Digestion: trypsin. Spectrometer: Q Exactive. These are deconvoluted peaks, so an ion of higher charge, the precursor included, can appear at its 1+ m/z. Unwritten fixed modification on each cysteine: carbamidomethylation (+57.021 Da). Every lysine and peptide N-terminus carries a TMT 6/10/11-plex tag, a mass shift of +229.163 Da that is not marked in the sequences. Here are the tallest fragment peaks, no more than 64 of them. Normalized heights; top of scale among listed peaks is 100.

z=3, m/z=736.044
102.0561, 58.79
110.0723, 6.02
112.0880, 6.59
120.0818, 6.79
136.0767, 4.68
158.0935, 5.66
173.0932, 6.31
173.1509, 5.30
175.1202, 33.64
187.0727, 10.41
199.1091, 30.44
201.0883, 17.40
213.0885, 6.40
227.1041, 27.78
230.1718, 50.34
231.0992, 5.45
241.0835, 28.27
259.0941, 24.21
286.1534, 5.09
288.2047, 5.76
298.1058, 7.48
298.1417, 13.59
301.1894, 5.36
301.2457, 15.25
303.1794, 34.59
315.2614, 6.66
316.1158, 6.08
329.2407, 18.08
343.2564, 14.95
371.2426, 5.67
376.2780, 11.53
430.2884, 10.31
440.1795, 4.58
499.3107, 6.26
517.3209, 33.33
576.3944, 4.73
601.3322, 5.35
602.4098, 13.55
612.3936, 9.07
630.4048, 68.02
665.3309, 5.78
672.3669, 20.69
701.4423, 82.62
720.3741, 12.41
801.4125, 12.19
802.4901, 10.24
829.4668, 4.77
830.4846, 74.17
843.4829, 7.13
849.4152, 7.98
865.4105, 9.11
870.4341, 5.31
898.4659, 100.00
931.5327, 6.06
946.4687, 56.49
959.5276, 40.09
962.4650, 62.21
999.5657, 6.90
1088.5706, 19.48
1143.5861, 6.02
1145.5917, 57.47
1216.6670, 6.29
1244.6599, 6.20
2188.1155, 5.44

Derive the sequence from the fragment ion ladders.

Since the precursor at m/z 736.044 has charge 3+, its neutral mass is 2205.110 Da.

y series from the C-terminal end, starting value H2O + H+ (19.018):
y1 175.1202: +156.1024 = R
y2 288.2047: +113.0845 = L/I
y 665.3309: +377.1262 = a gap that this step does not resolve
y 865.4105: +200.0796 = a gap that could be A + E
y 962.4650: +97.0545 = P
Taking the last y ion from MH+ leaves 1243.65 = a gap that this step does not resolve

b ladder (N-terminus first), start = proton (1.007):
b1 343.2564: +342.2491 = L/I with the terminal +229.16
b2 430.2884: +87.0320 = S
b3 517.3209: +87.0325 = S
b4 630.4048: +113.0839 = L/I
b5 701.4423: +71.0375 = A
b6 830.4846: +129.0423 = E
b7 959.5276: +129.0430 = E
b8 1088.5706: +129.0430 = E
b9 1145.5917: +57.0211 = G
b10 1244.6599: +99.0682 = V

Putting the steps together: LSSLAEEEGVP{200.0796}{377.1262}LR. This is not a full sequence. L stands for leucine or isoleucine, which have the same mass.

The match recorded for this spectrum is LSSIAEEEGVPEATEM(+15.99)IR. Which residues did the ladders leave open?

- EA: calculated 200.080, observed 200.0796
- TEM(+15.99): calculated 377.126, observed 377.1262
Peptide mass: 2205.104 Da (calculated).

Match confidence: 0.98
Fragment matches: 175.1202 is y1 | 288.2047 is y2 | 665.3309 is y5 | 865.4105 is y7 | 962.4650 is y8 | 343.2564 is b1 | 430.2884 is b2 | 517.3209 is b3 | 630.4048 is b4 | 701.4423 is b5 | 830.4846 is b6 | 959.5276 is b7 | 1088.5706 is b8 | 1145.5917 is b9 | 1244.6599 is b10 | 158.0935 is y1-17 | 371.2426 is y3-64 | 601.3322 is y5-64 | 672.3669 is y6-64 | 801.4125 is y7-64 | 898.4659 is y8-64 | 499.3107 is b3-18 | 612.3936 is b4-18 | 315.2614 is a1 | 602.4098 is a4 | 802.4901 is a6 | 931.5327 is a7 | 1216.6670 is a10 | 173.0932 is internal AT | 187.0727 is internal EG | 199.1091 is internal PE-28 | 201.0883 is internal AE | 213.0885 is internal TE-18 | 227.1041 is internal PE | 231.0992 is internal TE | 241.0835 is internal EE-18 | 259.0941 is internal EE | 298.1058 is internal EEG-18 | 298.1417 is internal PEA | 316.1158 is internal EEG | 102.0561 is immonium E | 112.0880 is immonium R-17 | 230.1718 is whole tag